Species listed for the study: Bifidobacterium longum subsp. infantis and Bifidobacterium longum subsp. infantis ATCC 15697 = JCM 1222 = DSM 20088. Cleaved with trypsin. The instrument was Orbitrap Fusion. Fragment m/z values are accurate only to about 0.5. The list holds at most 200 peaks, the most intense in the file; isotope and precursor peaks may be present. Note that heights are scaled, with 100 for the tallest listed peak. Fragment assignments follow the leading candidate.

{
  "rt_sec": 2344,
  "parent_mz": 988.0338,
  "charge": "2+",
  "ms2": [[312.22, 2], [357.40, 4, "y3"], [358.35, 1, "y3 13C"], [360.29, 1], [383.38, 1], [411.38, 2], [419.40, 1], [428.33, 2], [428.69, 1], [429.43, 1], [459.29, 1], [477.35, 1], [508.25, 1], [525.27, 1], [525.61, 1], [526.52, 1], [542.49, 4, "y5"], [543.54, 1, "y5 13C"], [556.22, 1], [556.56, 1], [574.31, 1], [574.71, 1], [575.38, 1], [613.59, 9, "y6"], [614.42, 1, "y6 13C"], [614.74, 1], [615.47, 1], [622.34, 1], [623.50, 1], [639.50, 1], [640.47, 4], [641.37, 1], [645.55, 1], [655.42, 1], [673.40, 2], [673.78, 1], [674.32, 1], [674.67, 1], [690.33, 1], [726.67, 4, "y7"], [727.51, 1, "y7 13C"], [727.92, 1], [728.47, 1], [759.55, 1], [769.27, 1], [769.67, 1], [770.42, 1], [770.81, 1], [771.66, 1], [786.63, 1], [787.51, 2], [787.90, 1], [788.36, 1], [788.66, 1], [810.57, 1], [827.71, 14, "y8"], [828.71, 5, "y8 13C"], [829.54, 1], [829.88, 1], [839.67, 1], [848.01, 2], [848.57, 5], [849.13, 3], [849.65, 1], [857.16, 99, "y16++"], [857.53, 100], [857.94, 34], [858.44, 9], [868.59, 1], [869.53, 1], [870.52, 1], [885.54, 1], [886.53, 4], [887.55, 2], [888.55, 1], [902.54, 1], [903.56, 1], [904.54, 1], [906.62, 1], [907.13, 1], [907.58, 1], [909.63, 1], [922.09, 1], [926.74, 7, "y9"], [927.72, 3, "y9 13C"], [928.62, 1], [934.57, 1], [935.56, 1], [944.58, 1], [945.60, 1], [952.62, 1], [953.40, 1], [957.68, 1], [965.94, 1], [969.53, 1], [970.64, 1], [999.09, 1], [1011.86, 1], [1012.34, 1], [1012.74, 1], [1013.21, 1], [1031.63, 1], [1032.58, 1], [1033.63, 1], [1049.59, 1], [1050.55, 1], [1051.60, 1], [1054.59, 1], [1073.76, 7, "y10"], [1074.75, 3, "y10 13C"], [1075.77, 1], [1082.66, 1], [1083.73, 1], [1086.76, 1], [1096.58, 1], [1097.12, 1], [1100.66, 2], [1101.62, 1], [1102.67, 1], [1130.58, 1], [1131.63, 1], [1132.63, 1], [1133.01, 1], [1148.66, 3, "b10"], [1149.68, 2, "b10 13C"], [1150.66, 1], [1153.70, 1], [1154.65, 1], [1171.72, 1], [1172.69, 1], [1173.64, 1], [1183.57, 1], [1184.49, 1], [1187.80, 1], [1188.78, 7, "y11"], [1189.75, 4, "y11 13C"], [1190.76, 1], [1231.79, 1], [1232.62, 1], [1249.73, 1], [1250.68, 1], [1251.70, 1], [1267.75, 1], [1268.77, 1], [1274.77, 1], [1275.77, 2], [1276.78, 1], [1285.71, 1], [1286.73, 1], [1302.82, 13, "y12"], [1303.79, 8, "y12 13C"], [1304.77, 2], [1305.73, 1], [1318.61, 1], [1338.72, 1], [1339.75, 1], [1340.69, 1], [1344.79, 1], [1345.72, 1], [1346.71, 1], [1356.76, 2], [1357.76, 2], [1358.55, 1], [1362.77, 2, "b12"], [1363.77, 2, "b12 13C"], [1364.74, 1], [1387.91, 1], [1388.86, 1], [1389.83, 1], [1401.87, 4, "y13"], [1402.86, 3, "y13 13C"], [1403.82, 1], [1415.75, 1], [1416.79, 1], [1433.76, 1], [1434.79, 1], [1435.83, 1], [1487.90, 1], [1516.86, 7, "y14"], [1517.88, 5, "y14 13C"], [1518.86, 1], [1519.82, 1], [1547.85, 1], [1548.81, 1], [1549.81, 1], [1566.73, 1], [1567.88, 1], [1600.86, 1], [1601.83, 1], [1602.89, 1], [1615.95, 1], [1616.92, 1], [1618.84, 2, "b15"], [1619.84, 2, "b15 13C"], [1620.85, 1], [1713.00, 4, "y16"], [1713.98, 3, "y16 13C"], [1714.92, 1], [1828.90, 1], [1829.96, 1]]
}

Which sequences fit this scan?
1. YVPVDVNDFVTLANAPLK - 99%